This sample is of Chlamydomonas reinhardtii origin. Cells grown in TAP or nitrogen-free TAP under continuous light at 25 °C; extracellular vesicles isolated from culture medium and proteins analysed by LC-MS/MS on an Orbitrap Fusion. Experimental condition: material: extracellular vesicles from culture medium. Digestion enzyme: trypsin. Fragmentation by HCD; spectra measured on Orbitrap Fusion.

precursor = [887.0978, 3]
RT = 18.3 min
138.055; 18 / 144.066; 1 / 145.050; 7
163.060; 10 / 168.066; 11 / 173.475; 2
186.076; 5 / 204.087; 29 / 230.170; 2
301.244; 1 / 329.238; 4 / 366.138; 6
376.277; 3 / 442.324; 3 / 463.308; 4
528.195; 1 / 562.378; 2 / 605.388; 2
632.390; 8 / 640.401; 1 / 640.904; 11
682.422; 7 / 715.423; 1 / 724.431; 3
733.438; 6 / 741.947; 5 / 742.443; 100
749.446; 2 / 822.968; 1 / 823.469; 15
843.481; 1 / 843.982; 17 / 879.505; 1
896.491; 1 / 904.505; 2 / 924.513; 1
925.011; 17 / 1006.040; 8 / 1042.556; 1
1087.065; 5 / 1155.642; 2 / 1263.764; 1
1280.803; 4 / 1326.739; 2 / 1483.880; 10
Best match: [TMT6plex]-VLYN[Glycan:HexNAc2Hex6]VSK[TMT6plex]
Confidence: 0.90
Elemental formula: C106[13C]8H189N13[15N]2O55
Explained peaks:
742.443 → Y1^2
204.087 → oxonium HexNAc
138.055 → oxonium HexNAc fragment
925.011 → Y3^2
843.982 → Y2^2
640.904 → Y0^2
168.066 → oxonium HexNAc-2H2O
1483.880 → Y1
1006.040 → Y4^2
366.138 → oxonium HexHexNAc
186.076 → oxonium HexNAc-H2O
1087.065 → Y5^2
463.308 → y(2)
329.238 → b(1)
1280.803 → Y0
442.324 → b(2)
376.277 → y(1)
230.170 → tag ion
605.388 → b(3)
562.378 → y(3)
301.244 → a(1)
528.195 → oxonium Hex2HexNAc
144.066 → oxonium HexNAc fragment